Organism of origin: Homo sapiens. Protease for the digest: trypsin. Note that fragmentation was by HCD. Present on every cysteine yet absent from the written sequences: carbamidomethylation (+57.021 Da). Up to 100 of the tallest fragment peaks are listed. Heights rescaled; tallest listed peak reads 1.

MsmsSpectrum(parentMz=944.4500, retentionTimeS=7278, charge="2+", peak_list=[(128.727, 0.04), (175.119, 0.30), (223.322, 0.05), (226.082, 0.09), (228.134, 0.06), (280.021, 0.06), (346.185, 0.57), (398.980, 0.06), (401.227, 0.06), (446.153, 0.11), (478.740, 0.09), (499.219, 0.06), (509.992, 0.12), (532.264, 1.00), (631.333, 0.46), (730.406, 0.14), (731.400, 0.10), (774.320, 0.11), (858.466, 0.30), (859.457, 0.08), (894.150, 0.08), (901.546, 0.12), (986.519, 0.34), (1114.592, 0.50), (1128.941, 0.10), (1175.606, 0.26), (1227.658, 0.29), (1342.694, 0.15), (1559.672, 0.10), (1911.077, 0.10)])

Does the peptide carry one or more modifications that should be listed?
Modifications to report: none.

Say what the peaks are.
y4 = 532.264; y3 = 346.185; y5 = 631.333; y8 = 986.519; y7 = 858.466; y1 = 175.119; y10 = 1227.658; y6 = 730.406; b4 = 446.153; b7 = 774.320; int. NL = 228.134

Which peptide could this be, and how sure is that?
SDNETNLQQQVVWGNR
Confidence: very strong, 99%

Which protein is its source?
C-myc promoter-binding protein (DENND4A, Q7Z401), residues 1015 to 1030.

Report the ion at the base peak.
The ion at m/z 532.264 is y4, corresponding to the last 4 residues (WGNR), charge 1+.

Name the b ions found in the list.
b4 and b7.